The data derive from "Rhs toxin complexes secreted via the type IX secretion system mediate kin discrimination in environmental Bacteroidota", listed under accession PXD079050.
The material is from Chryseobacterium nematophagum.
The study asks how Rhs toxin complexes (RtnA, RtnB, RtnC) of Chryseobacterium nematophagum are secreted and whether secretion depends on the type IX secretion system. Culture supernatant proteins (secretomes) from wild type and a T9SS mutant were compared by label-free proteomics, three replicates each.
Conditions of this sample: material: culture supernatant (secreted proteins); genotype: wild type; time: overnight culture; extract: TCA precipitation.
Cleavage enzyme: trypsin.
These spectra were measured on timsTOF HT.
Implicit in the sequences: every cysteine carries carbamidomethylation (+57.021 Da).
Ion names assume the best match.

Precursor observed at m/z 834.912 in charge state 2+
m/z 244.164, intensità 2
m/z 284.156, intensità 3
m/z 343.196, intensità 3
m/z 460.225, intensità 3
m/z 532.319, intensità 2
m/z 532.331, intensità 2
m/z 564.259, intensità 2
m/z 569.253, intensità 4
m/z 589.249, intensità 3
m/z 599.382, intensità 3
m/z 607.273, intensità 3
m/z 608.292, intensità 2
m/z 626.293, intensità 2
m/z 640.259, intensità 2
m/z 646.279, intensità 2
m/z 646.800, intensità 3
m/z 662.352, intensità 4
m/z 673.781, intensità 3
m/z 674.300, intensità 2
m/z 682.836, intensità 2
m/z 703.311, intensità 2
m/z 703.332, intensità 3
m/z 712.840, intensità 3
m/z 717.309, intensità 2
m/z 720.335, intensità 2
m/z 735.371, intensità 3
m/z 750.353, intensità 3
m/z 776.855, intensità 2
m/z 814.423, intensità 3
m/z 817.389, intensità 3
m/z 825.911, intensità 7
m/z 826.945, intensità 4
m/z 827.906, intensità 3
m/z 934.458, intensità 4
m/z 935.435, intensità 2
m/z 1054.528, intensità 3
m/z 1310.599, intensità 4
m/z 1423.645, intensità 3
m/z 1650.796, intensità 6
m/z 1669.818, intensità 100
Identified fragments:
532.319 → y5
934.458 → y9
607.273 → b6
735.371 → b7
569.253 → b11++
1423.645 → b14
343.196 → y3-NH3
712.840 → y13-NH3++
646.800 → b13-NH3++
703.311 → b14-H2O++
825.911 → prec-H2O++
Call: IGGYTDKTGDEATNVK (90%)
Mods: none | Molecular formula: C70H113N19O28 | Explained intensity: 17% | Backbone bonds with an ion: 4 of 15 | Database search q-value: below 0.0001